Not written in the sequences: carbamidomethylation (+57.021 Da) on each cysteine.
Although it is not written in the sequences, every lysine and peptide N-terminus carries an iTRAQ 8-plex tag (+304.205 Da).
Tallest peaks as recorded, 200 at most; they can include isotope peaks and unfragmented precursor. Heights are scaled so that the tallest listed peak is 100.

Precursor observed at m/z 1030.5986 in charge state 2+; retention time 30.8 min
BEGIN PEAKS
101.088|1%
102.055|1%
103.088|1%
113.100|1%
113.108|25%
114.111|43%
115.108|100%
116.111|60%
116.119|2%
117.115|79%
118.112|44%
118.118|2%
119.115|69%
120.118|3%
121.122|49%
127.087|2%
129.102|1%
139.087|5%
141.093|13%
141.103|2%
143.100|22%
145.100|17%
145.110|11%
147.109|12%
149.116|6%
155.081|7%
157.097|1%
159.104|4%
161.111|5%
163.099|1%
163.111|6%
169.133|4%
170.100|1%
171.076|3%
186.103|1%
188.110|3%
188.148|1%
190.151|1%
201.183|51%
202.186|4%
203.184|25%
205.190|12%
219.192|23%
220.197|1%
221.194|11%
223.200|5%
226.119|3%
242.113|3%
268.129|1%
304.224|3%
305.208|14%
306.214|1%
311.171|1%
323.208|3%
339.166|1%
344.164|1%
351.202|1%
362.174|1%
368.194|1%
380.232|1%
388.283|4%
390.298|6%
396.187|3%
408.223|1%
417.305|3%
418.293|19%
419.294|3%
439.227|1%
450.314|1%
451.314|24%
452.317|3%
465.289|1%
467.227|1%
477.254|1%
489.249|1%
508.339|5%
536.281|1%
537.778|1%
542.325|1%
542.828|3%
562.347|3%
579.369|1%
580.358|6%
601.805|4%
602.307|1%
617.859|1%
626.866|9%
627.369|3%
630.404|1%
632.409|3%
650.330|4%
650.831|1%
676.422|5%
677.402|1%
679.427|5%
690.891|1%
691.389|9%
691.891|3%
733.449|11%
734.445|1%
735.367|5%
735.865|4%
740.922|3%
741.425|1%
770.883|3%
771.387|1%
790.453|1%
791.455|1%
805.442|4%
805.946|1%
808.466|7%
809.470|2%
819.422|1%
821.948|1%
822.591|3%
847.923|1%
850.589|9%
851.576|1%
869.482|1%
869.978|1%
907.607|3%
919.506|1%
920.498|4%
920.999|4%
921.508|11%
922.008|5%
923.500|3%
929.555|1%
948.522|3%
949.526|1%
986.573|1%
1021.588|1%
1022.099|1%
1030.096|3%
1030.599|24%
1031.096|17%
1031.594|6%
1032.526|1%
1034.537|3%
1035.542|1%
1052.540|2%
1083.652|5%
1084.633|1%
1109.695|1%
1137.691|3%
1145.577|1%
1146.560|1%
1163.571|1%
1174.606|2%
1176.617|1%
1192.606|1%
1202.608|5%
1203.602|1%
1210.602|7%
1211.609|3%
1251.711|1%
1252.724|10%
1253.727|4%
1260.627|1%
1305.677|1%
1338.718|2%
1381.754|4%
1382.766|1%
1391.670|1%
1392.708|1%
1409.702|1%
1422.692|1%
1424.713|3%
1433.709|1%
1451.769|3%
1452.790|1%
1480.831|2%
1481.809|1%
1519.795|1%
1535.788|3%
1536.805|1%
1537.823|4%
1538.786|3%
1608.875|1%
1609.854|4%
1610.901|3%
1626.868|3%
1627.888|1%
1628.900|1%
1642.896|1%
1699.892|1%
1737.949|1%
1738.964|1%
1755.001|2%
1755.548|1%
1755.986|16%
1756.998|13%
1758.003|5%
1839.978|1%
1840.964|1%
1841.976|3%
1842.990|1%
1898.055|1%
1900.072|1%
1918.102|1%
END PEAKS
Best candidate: LKGTEDEVEK (prob. 99%)
Molecular formula: C69[13C]21H154N21[15N]3O29; Theoretical neutral mass: 2059.1929 Da; Intensity explained: 58%; Cleavages seen: 9 of 9; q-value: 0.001; Organism: Homo sapiens; Precursor neutral mass: 2059.183 Da; Residues whose order the peaks leave open: none
Peak annotations:
| m/z | ion |
|---|---|
| 451.31 | y1 |
| 580.36 | y2 |
| 679.43 | y3 |
| 808.47 | y4 |
| 923.50 | y5 |
| 1052.54 | y6 |
| 1210.60 | y8 |
| 1642.90 | y9 |
| 821.95 | y9²⁺ |
| 418.29 | b1 |
| 850.59 | b2 |
| 907.61 | b3 |
| 1137.69 | b5 |
| 1252.72 | b6 |
| 626.87 | b6²⁺ |
| 1381.75 | b7 |
| 691.39 | b7²⁺ |
| 1480.83 | b8 |
| 740.92 | b8²⁺ |
| 805.44 | b9²⁺ |
| 562.35 | y2-H2O |
| 790.45 | y4-H2O |
| 617.86 | b6-H2O²⁺ |
| 390.30 | a1 |
| 822.59 | a2 |
| 1021.59 | prec-H2O²⁺ |
| 1030.60 | prec²⁺ |
| 102.06 | imm E |
| 305.21 | intact tag |
| 113.11 | reporter |
| 114.11 | reporter |
| 115.11 | reporter |
| 116.11 | reporter |
| 116.12 | reporter |
| 117.12 | reporter |
| 118.11 | reporter |
| 118.12 | reporter |
| 119.12 | reporter |
| 120.12 | reporter |
| 121.12 | reporter |
| 306.21 | intact tag+i |
| 419.29 | b1+i |
| 452.32 | y1+i |
| 627.37 | b6²⁺+i |
| 691.89 | b7²⁺+i |
| 741.43 | b8²⁺+i |
| 791.46 | y4-H2O+i |
| 805.95 | b9²⁺+i |
| 809.47 | y4+i |
| 1031.10 | prec²⁺+i |
| 1031.59 | prec²⁺+2i |
| 1211.61 | y8+i |
| 1253.73 | b6+i |
| 1382.77 | b7+i |

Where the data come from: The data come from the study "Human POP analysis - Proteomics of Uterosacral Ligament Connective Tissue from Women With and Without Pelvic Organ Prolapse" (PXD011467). The sample comes from Homo sapiens. Sample conditions: material: uterosacral ligament connective tissue. Proteolysis: trypsin. The data come from Q Exactive.